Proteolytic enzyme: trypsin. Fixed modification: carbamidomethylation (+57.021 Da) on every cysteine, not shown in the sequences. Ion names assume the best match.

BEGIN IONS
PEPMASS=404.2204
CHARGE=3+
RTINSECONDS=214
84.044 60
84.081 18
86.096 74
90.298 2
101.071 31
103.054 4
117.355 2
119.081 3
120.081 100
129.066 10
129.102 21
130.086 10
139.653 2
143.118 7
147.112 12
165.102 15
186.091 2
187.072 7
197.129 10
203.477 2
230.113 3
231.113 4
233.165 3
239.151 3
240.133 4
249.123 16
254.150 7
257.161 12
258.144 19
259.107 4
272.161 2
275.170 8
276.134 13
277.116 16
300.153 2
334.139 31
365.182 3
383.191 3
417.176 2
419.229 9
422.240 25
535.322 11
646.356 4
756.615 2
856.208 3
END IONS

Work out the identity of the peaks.
immonium E-H2O at 84.044, immonium K-NH3 at 84.081, immonium L/I at 86.096, immonium Q at 101.071, immonium F at 120.081, y1-H2O at 129.102, y1-NH3 at 130.086, y1 at 147.112, int. EG at 187.072, int. TQ at 230.113, a2 at 249.123, int. GLT-H2O at 254.150, y2-H2O at 257.161, y2-NH3 at 258.144, b2-H2O at 259.107, int. GLT at 272.161, y2 at 275.170, int. FQ at 276.134, b2 at 277.116, int. EGL at 300.153, b3 at 334.139, y3 at 422.240, y4 at 535.322, y5-NH3 at 646.356

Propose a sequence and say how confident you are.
{"FEGLTQIFQK": 0.99}

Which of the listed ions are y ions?
y1, y2, y3 and y4.

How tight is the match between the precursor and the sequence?
The theoretical m/z is 404.2204, which gives an error of 0.0 ppm.

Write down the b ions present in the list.
b2 and b3.

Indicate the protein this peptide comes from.
Bacterial non-heme ferritin (ftnA, P52093, Helicobacter pylori), residues 80 to 89.